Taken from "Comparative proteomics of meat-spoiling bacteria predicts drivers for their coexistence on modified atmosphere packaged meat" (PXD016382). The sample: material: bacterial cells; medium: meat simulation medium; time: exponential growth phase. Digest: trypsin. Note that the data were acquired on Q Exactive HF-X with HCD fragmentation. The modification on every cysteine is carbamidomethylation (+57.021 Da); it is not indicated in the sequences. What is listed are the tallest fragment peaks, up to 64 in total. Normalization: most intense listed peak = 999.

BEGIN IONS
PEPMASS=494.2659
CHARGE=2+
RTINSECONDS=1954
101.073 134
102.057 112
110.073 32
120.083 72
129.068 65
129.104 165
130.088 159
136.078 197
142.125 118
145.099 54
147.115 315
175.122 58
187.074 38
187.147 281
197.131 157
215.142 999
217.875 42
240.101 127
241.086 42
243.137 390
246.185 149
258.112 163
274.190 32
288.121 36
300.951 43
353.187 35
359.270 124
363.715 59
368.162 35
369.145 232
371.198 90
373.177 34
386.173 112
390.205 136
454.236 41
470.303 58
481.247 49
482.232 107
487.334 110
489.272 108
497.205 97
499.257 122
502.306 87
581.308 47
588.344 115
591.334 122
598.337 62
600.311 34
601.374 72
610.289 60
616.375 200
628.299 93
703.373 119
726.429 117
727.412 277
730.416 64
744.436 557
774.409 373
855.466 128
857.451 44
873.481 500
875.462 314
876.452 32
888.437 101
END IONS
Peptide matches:
- AGEEVEVVR (confidence 99%)
Mods: none
Matched intensity: 13%
Bond coverage: 6 of 8
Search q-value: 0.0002
Taxon: Brochothrix thermosphacta
Precursor neutral mass: 986.517 Da
Fragment assignments:
101.073  a2
102.057  immonium E
129.068  b2
175.122  y1
240.101  b3-H2O
258.112  b3
274.190  y2
369.145  b4-H2O
502.306  y4
601.374  y5
730.416  y6
Apparently also in the isolation window: IEQEQLVK [z=2] - y1 147.115, b2 243.137, y2 246.185, y3 359.270, b3 371.198, y4 487.334, y5 616.375, b5 628.299, y6 744.436, y7 873.481